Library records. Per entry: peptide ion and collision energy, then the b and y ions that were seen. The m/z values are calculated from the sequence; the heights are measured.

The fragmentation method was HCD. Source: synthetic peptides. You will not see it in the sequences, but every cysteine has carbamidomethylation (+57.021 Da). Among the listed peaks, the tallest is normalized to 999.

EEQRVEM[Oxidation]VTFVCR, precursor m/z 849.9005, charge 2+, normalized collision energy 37
    175.119 (999) y1
    335.150 (250) y2
    434.218 (83) y3
    543.252 (333) b4
    581.286 (416) y4
    682.334 (583) y5
    720.858 (333) y11++
    771.363 (333) b6
    781.403 (333) y6

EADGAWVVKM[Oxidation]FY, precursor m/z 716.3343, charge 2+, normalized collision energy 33
    182.081 (290) y1
    201.087 (190) b2
    316.114 (50) b3
    329.150 (390) y2
    373.135 (200) b4
    444.173 (300) b5
    476.185 (430) y3
    552.263 (30) b10++
    604.280 (999) y4
    630.252 (280) b6
    703.348 (649) y5
    729.320 (270) b7
    802.417 (440) y6
    828.389 (150) b8
    956.484 (80) b9
    988.496 (380) y7
    1059.533 (30) y8
    1103.519 (120) b10
    1116.555 (50) y9
    1231.582 (50) y10
    1250.587 (30) b11

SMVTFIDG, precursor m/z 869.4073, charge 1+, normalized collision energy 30
    191.066 (91) y2
    219.080 (999) b2
    304.150 (242) y3
    318.148 (741) b3
    419.196 (741) b4
    451.219 (136) y4
    566.264 (303) b5
    679.348 (121) b6
    782.375 (136) y7

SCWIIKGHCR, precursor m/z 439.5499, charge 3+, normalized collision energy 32
    175.119 (230) y1
    236.608 (60) y3++
    248.070 (410) b2
    265.119 (60) y4++
    329.166 (390) y5++
    335.150 (130) y2
    385.708 (390) y6++
    434.149 (80) b3
    442.250 (360) y7++
    472.209 (150) y3
    529.230 (999) y4
    535.290 (490) y8++
    547.233 (20) b4
    615.305 (90) y9++
    657.325 (769) y5
    770.409 (699) y6
    883.493 (130) y7

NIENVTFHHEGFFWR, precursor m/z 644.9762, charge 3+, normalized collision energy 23
    228.134 (182) b2
    357.177 (39) b3
    471.220 (13) b4
    558.262 (26) y8++
    570.288 (13) b5
    611.286 (13) b10++
    631.796 (26) y9++
    682.320 (130) y10++
    712.357 (26) y5
    731.854 (52) y11++
    788.876 (246) y12++
    853.397 (999) y13++
    978.458 (13) y7

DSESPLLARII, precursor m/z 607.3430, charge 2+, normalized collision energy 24
    132.102 (30) y1
    203.066 (150) b2
    245.186 (70) y2
    332.109 (220) b3
    398.276 (509) y7++
    401.287 (140) y3
    419.141 (410) b4
    441.792 (200) y8++
    472.324 (350) y4
    485.254 (120) b9++
    506.314 (40) y9++
    516.194 (30) b5
    541.796 (60) b10++
    585.408 (190) y5
    629.278 (50) b6
    698.492 (70) y6
    742.362 (90) b7
    795.545 (999) y7
    813.399 (40) b8
    882.577 (290) y8
    969.500 (60) b9
    1011.620 (50) y9
    1082.584 (20) b10

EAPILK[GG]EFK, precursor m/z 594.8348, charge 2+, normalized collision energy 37
    147.113 (150) y1
    201.087 (100) b2
    294.181 (250) y2
    298.140 (20) b3
    411.224 (10) b4
    423.224 (180) y3
    446.269 (10) y6++
    494.795 (440) y7++
    665.362 (480) y4
    778.446 (999) y5
    891.530 (390) y6
    988.583 (320) y7

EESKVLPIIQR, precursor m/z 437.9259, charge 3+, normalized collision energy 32
    175.119 (200) y1
    208.634 (20) y3++
    259.092 (30) b2
    287.148 (10) b5++
    303.178 (270) y2
    313.703 (190) y5++
    416.262 (999) y3
    474.219 (20) b4
    529.346 (440) y4
    573.288 (70) b5
    626.398 (869) y5
    686.372 (60) b6
    739.482 (60) y6
    783.425 (20) b7
    838.551 (40) y7
    896.509 (20) b8